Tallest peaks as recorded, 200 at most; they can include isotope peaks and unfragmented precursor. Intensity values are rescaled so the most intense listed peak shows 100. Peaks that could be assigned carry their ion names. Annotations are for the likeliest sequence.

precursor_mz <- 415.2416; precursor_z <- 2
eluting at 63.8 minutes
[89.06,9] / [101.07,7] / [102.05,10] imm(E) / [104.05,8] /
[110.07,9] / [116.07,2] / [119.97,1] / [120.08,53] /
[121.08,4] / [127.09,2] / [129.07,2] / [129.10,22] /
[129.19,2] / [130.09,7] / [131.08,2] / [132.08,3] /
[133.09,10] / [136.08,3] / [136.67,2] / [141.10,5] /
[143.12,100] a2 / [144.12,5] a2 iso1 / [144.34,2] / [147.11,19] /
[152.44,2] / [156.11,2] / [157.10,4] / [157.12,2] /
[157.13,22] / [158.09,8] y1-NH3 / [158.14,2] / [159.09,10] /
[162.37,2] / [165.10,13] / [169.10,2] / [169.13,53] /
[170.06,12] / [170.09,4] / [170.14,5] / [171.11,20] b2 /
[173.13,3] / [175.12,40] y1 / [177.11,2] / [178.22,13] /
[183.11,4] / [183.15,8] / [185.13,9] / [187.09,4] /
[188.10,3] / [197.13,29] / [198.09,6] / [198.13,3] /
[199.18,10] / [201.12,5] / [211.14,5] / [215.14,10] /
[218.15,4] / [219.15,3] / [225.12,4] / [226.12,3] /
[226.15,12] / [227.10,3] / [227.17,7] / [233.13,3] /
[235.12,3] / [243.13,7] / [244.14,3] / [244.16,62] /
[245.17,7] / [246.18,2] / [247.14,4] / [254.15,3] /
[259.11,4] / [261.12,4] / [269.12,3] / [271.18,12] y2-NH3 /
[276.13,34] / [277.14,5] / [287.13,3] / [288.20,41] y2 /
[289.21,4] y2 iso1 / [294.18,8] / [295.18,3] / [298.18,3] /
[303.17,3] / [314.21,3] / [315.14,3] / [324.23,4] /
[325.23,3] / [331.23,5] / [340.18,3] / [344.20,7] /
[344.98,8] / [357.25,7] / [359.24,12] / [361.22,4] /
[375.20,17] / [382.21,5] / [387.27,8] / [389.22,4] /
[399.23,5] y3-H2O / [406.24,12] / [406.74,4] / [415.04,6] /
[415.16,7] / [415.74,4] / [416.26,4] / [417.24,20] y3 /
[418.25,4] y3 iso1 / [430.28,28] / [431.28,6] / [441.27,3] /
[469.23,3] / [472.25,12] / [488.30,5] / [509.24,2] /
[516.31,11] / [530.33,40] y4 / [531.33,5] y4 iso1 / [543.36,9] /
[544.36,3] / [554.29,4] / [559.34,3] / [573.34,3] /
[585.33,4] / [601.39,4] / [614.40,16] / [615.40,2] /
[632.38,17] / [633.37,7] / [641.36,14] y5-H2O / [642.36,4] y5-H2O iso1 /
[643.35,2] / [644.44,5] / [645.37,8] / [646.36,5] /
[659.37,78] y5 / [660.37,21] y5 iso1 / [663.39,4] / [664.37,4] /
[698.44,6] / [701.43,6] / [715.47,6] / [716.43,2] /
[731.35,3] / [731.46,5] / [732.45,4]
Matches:
1. GLELELR	0.95
Modified residues: none | Elemental formula: C36H64N10O12 | Error: -2.3 ppm | From protein: Centrosomal protein CCDC61 (CCDC61, Q9Y6R9) | Location: 225-231 | Protein's organism: Homo sapiens | Observed mass: 828.469 Da | Order not shown by the fragments: G1-L2

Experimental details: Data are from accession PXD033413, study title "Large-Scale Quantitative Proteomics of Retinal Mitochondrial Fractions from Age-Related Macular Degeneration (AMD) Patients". Sample origin: Homo sapiens. Sample conditions: material: retinal pigment epithelium, organelle-enriched fraction; clinical group: early AMD (Minnesota Grading System stage 2). Protein cleavage by trypsin. Acquisition was done on Orbitrap Fusion Lumos.